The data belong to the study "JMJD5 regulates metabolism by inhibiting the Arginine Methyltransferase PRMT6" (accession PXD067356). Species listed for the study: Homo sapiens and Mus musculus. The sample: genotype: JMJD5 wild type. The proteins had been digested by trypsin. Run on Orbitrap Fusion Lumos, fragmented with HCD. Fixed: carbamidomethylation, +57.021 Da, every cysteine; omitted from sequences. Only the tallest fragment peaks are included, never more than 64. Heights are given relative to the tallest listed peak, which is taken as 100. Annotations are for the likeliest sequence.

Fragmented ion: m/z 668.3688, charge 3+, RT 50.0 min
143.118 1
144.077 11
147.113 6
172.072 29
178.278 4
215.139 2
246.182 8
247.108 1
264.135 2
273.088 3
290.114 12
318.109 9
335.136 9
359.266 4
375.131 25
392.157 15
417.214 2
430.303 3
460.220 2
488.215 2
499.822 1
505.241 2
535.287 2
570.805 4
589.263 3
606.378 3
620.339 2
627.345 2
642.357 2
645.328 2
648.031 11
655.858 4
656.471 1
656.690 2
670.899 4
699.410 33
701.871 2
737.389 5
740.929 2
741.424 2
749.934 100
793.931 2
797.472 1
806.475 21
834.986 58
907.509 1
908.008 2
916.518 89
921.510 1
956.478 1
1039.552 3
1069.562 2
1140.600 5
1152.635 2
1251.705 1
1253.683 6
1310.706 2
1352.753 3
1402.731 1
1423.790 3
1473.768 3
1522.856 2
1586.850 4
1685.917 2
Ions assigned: 147.113 -> y1, 246.182 -> y2, 359.266 -> y3, 430.303 -> y4, 656.471 -> y6, 499.822 -> y9++, 606.378 -> y11++, 670.899 -> y12++, 699.410 -> y13++, 749.934 -> y14++, 806.475 -> y15++, 834.986 -> y16++, 916.518 -> y17++, 172.072 -> b1, 335.136 -> b2, 392.157 -> b3, 505.241 -> b4, 740.929 -> y14-H2O++, 741.424 -> y14-NH3++, 797.472 -> y15-H2O++, 907.509 -> y17-H2O++, 908.008 -> y17-NH3++, 318.109 -> b2-NH3, 375.131 -> b3-NH3, 488.215 -> b4-NH3, 589.263 -> b5-NH3, 144.077 -> a1, 215.139 -> int IT
Best hit: [Carbamyl]-QYGITGENVRGELLALVK
ID confidence: 60%
Precursor neutral mass: 2002.085 Da